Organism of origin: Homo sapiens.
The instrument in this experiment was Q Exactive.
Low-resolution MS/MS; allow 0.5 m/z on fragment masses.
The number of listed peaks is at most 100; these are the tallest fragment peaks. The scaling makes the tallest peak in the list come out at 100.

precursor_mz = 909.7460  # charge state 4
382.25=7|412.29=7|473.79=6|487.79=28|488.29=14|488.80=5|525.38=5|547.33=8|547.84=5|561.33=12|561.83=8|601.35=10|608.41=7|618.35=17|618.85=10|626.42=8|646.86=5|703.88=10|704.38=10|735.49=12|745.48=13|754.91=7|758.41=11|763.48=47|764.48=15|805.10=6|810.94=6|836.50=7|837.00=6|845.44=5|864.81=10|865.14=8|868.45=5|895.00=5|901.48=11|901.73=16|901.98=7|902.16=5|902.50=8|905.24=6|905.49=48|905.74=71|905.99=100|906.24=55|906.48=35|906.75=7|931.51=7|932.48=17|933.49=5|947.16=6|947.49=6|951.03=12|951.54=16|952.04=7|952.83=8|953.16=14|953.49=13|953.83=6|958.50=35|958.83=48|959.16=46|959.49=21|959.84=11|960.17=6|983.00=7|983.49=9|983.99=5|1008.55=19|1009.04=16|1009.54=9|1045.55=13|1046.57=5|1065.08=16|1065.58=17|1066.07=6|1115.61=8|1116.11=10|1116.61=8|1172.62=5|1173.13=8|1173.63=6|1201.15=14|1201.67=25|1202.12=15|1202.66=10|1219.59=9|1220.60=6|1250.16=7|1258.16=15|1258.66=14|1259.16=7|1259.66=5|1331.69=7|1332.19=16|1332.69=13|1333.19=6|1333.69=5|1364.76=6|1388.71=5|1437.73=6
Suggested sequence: no confident match
Precursor neutral mass: 3634.955 Da